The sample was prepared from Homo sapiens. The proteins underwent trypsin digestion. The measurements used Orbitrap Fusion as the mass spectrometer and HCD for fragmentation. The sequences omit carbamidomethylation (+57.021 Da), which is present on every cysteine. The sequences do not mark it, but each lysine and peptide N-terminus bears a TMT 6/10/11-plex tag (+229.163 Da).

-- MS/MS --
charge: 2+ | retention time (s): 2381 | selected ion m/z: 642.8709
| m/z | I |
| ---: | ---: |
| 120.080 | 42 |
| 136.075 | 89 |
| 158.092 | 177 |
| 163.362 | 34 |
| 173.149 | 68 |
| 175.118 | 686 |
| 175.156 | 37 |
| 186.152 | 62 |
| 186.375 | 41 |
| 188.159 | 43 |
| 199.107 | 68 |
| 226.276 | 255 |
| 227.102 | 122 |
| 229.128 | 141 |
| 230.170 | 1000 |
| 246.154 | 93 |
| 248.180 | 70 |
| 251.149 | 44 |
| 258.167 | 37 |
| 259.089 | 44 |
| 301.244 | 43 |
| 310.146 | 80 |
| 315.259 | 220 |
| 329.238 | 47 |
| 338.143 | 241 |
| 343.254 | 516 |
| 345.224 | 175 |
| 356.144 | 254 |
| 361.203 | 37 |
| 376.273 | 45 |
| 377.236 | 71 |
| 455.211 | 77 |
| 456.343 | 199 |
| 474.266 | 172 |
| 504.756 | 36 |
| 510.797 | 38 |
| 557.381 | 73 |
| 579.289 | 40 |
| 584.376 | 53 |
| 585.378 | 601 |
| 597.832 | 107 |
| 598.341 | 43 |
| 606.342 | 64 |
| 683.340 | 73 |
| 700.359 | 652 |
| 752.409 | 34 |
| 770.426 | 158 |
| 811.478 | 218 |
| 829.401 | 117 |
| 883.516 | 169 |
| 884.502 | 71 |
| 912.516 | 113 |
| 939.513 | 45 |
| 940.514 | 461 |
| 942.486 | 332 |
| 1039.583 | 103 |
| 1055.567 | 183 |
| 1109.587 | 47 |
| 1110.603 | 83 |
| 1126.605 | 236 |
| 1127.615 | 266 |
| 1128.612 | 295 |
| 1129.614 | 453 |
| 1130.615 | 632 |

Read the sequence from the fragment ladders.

The precursor at m/z 642.8709, charge 2+, has a neutral mass of 1283.727 Da.

y series, read from the C-terminus, starting from water plus a proton (19.018):
y1 175.118: +156.100 = R
y2 246.154: +71.036 = A
y3 345.224: +99.070 = V
y4 474.266: +129.042 = E
y6 700.359: +226.093 = a gap that fits E + P (order open)
y7 829.401: +129.042 = E
y8 942.486: +113.085 = L/I
Mass difference, last y ion to MH+: 342.25 = L/I with the terminal +229.16

b ions, from the N-terminus, starting at a proton (1.007):
b1 343.254: +342.247 = L/I with the terminal +229.16
b3 585.378: +242.124 = a gap that fits E + L/I (order open)
b5 811.478: +226.100 = a gap that fits E + P (order open)
b6 940.514: +129.036 = E
b7 1039.583: +99.069 = V
End of the b ladder to MH+ - H2O: 227.14 = a gap that fits A + R, or L/I + N, or Q + V (order open)

Combined: LLE{226.100}EVAR. These steps give only the mass of each gap. Any L could be I.

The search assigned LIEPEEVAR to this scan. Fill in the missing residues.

PE weighs 226.095, for the gap of 226.100.
Peptide mass: 1283.729 Da (calculated).

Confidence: confident
Annotated peaks:
m/z 158.092: y1-NH3
m/z 175.118: y1
m/z 199.107: internal EP-CO
m/z 227.102: internal EP
m/z 229.128: y2-NH3
m/z 230.170: cleaved tag
m/z 246.154: y2
m/z 259.089: internal EE
m/z 315.259: a1
m/z 343.254: b1
m/z 345.224: y3
m/z 356.144: internal EPE
m/z 455.211: internal PEEV
m/z 474.266: y4
m/z 557.381: a3
m/z 585.378: b3
m/z 683.340: y6-NH3
m/z 700.359: y6
m/z 811.478: b5
m/z 829.401: y7
m/z 912.516: a6
m/z 940.514: b6
m/z 942.486: y8
m/z 1039.583: b7